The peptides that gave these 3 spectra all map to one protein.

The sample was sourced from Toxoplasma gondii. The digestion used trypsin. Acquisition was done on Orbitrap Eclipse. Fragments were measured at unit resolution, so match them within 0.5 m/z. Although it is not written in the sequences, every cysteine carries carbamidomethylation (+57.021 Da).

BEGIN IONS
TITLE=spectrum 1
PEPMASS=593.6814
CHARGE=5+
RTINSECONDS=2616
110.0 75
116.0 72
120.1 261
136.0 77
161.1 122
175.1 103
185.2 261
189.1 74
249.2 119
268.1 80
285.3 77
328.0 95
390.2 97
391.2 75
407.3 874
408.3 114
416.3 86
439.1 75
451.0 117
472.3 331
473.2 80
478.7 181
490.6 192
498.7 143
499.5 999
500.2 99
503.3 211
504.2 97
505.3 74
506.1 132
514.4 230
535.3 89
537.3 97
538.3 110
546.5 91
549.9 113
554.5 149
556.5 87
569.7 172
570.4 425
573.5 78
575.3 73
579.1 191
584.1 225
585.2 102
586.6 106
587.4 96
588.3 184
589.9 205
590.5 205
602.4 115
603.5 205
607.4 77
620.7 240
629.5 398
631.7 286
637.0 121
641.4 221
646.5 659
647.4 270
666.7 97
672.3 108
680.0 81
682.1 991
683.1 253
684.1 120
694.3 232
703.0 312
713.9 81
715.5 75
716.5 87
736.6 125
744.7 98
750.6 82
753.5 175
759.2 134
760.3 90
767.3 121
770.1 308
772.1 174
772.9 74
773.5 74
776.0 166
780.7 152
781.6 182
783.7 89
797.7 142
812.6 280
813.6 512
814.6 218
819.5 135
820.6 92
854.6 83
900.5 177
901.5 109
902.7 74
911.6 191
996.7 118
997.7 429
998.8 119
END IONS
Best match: RWEPAPERGPDAPTFTEAHFHTGSDR
How sure: 99%
Interpreted peaks: 175.1 (y1); 189.1 (y3(2+)); 535.3 (y5); 268.1 (y5(2+)); 672.3 (y6); 819.5 (y7); 703.0 (y12(2+)); 753.5 (y13(2+)); 472.3 (b3); 285.3 (b4(2+)); 646.5 (b11(2+)); 682.1 (b12(2+)); 854.6 (b15(2+)); 570.4 (b15(3+)); 629.5 (y17(3+) or y11(2+)); 110.0 (Imm-H); 120.1 (Imm-F); 473.2 (b3 iso1); 820.6 (y7 iso1)

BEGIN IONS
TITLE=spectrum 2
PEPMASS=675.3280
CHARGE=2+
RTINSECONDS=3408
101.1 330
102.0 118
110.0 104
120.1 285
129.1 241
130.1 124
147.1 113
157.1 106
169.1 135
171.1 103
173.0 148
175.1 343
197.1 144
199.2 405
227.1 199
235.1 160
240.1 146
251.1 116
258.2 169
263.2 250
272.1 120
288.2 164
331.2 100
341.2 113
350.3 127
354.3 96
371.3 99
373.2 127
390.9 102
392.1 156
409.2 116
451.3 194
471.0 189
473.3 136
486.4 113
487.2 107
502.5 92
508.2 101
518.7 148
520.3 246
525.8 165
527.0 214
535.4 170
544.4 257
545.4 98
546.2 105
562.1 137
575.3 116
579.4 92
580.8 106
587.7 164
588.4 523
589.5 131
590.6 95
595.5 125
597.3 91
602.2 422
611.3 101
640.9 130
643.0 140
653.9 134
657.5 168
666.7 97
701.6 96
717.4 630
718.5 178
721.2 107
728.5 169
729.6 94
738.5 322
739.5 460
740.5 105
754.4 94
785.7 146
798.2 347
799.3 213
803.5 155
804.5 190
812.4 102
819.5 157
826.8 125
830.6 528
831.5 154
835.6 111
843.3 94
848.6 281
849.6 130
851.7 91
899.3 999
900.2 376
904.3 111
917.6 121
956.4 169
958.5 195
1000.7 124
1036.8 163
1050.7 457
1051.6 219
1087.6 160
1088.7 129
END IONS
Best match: FDEQIEHYLR
How sure: 99%
Interpreted peaks: 175.1 (y1); 288.2 (y2); 451.3 (y3); 588.4 (y4); 717.4 (y5); 830.6 (y6); 958.5 (y7); 1087.6 (y8); 544.4 (y8(2+)); 602.2 (y9(2+)); 263.2 (b2); 392.1 (b3); 520.3 (b4); 589.5 (y4 iso1); 718.5 (y5 iso1); 831.5 (y6 iso1); 1088.7 (y8 iso1)

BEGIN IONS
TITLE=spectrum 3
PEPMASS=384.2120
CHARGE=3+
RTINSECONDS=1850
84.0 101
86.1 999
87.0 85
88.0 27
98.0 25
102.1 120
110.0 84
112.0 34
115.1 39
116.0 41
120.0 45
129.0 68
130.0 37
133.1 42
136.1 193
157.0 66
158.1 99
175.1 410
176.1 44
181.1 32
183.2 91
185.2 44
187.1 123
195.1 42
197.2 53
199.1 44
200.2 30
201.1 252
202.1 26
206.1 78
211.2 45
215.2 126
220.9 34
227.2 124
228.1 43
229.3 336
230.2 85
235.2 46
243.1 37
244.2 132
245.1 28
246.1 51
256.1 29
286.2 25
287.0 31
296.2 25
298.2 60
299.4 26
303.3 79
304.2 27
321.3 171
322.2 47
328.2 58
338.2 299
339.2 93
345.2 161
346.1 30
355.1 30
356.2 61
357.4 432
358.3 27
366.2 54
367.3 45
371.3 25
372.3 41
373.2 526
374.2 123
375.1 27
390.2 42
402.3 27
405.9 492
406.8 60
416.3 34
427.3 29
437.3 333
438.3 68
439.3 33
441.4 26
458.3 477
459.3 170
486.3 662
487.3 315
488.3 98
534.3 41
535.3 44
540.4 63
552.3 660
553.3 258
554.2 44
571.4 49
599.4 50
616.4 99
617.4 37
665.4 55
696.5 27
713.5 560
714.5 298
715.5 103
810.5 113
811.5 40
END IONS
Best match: SREIIDVYR
How sure: 99%
Interpreted peaks: 175.1 (y1); 338.2 (y2); 437.3 (y3); 552.3 (y4); 665.4 (y5); 244.2 (b2); 373.2 (b3); 187.1 (b3(2+)); 486.3 (b4); 599.4 (b5); 158.1 (y1-NH3); 321.3 (y2-NH3); 227.2 (b2-NH3); 356.2 (b3-NH3); 345.2 (a3); 86.1 (Imm-L/I); 136.1 (Imm-Y); 374.2 (b3 iso1); 438.3 (y3 iso1); 553.3 (y4 iso1)

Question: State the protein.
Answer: Uncharacterized protein (TGME49_225020, S8G5Q1).

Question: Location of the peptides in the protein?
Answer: SREIIDVYR (244-252), FDEQIEHYLR (540-549), RWEPAPERGPDAPTFTEAHFHTGSDR (866-891).

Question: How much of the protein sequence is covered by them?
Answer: 45 of 1010 residues; coverage 4%.